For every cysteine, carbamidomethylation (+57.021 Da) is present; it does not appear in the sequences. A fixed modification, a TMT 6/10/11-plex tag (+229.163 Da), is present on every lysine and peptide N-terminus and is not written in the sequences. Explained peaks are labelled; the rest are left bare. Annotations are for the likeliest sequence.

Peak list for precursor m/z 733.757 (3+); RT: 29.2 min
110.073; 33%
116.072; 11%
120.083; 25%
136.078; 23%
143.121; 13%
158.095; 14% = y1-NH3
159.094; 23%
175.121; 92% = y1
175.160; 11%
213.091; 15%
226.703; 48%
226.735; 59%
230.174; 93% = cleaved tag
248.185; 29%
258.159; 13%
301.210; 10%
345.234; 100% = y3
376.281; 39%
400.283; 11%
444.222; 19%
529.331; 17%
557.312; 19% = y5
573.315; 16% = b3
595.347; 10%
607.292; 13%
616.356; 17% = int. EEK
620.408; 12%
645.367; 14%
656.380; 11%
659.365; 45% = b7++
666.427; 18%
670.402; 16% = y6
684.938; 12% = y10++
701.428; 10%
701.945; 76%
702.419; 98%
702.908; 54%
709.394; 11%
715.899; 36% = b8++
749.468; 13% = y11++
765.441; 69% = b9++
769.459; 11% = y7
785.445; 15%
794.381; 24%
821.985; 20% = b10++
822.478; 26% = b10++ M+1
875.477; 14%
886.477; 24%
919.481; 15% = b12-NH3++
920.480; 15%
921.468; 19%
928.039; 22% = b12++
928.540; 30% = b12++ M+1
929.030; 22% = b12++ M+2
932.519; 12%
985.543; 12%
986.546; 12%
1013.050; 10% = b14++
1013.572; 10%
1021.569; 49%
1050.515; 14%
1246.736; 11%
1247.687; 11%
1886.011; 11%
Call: DVEEEKEIVLPN[+0.9840]GIR
Reliability: high
Not ruled out: none found
Intensity explained: 42%; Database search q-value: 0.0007; Protein's organism: Arabidopsis thaliana; Order taken from the database: D1-E3, K6-E7, P11-N12, G13-I14

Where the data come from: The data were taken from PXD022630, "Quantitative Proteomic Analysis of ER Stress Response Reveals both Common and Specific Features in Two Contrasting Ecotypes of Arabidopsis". The material is from Arabidopsis thaliana. The sample: material: whole seedlings. Cleaved with trypsin. Spectra were acquired by HCD fragmentation; the instrument was Q Exactive.